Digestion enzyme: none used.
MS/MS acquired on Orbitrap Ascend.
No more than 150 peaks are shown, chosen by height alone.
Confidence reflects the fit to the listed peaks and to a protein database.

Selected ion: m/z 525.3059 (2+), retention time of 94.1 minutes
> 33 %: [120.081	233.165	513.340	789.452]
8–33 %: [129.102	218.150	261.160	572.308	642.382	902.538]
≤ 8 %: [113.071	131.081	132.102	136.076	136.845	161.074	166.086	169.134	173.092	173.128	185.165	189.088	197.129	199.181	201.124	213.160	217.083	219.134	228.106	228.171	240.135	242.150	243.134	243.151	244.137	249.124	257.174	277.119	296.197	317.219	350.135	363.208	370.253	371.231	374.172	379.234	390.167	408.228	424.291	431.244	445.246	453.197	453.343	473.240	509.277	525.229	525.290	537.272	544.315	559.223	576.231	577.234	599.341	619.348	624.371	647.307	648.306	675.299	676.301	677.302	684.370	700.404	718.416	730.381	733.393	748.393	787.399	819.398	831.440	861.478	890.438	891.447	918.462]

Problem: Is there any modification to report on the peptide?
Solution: No.

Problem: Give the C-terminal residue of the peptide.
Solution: The residue is alanine (A).

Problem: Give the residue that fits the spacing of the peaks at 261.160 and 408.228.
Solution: The spacing of 147.068 matches phenylalanine (F), whose residue mass is 147.068.

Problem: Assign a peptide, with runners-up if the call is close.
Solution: FLFEPVVKA 99%

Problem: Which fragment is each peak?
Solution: imm F = 120.081, PV-CO internal = 169.134, PV internal = 197.129, y2-NH3+ = 201.124, y2+ = 218.150, VK internal = 228.171, a2+ = 233.165, FE-CO internal = 249.124, y5++ = 257.174, b2+ = 261.160, FE internal = 277.119, PVV internal = 296.197, y3+ = 317.219, FEP internal = 374.172, b3+ = 408.228, PVVK internal = 424.291, FEPV internal = 473.240, a4+ = 509.277, y5+ = 513.340, b4+ = 537.272, y6-H2O+ = 624.371, y6+ = 642.382, b6+ = 733.393, y7+ = 789.452, y8+ = 902.538

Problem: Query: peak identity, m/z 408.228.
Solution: The peak at m/z 408.228 is b3+: the first 3 residues (FLF), charge 1+.